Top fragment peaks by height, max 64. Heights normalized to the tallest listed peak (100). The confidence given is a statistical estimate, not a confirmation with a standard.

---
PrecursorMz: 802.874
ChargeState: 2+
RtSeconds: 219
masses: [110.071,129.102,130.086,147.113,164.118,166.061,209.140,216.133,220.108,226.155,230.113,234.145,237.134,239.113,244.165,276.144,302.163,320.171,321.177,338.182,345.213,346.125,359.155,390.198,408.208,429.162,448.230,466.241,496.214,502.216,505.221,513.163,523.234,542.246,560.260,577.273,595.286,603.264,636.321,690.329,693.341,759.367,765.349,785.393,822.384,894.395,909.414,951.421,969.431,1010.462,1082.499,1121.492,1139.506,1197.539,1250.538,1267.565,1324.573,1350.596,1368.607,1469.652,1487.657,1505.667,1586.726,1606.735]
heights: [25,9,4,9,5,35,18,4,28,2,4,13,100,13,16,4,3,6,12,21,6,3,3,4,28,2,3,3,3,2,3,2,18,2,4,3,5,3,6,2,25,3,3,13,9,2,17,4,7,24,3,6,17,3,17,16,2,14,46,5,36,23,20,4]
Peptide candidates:
1. VHTQETSEGLDSSSK (confidence 99%)
Mods: none | Elemental formula: C64H105N19O29 | Calculated mass: 1603.7326 Da | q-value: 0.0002 | Order not fixed by the main ion series: none
Ion assignments: immonium H = 110.071, y1-H2O = 129.102, y1-NH3 = 130.086, y1 = 147.113, a2 = 209.140, y2-H2O = 216.133, internal-TQ = 230.113, y2 = 234.145, b2 = 237.134, internal-HT = 239.113, b3-H2O = 320.171, y3 = 321.177, b3 = 338.182, internal-TQE = 359.155, y4-H2O = 390.198, y4 = 408.208, b4-H2O = 448.230, b4 = 466.241, internal-HTQE = 496.214, y5-H2O = 505.221, y5 = 523.234, b5-H2O = 577.273, b5 = 595.286, y6 = 636.321, y7 = 693.341, b7-H2O = 765.349, y8 = 822.384, b8-H2O = 894.395, y9 = 909.414, b9-H2O = 951.421, b9 = 969.431, y10 = 1010.462, y11-H2O = 1121.492, y11 = 1139.506, b11 = 1197.539, y12-NH3 = 1250.538, y12 = 1267.565, y13-H2O = 1350.596, y13 = 1368.607, y14-H2O = 1487.657, y14 = 1505.667

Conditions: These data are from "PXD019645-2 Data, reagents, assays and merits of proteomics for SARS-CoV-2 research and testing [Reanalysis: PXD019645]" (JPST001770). Proteins were digested with trypsin. Instrument used: Orbitrap Fusion Lumos.